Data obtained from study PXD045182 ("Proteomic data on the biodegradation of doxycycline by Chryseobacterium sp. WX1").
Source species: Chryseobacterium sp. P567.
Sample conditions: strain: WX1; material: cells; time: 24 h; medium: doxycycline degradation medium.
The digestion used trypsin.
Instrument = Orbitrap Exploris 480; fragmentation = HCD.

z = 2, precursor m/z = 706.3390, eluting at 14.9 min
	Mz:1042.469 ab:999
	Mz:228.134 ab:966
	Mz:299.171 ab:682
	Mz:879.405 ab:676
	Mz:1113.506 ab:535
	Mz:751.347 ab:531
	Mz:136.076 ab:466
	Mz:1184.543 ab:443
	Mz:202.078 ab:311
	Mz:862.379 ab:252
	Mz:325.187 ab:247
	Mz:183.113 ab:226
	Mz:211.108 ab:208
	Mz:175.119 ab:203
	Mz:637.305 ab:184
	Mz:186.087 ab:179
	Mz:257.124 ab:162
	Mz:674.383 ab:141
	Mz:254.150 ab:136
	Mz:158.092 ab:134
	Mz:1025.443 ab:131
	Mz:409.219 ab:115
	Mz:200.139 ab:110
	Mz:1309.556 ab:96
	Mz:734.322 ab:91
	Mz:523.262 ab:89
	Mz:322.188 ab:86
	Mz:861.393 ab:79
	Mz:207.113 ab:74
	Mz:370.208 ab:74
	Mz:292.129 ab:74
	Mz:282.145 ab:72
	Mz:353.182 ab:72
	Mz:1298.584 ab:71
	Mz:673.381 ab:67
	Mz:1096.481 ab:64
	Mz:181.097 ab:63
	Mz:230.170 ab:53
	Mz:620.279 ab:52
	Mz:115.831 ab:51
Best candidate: LNAAYQNNNSFR (very strong)
Modified residues: none | Precursor error: -0.4 ppm | Cleavages seen: 11 of 11 | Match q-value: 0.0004 | Observed mass: 1410.663 Da | Residues whose order the peaks leave open: none
Interpreted peaks: 136.076 is Y immonium; 158.092 is y1-NH3+; 175.119 is y1+; 186.087 is int. NA; 200.139 is a2+; 211.108 is b2-NH3+; 228.134 is b2+; 257.124 is int. NAA; 282.145 is b3-NH3+; 292.129 is int. YQ; 299.171 is b3+; 322.188 is y2+; 353.182 is b4-NH3+; 370.208 is b4+; 409.219 is y3+; 523.262 is y4+; 620.279 is y5-NH3+; 637.305 is y5+; 734.322 is y6-NH3+; 751.347 is y6+; 861.393 is y7-H2O+; 862.379 is y7-NH3+; 879.405 is y7+; 1025.443 is y8-NH3+; 1042.469 is y8+; 1096.481 is y9-NH3+; 1113.506 is y9+; 1184.543 is y10+; 1298.584 is y11+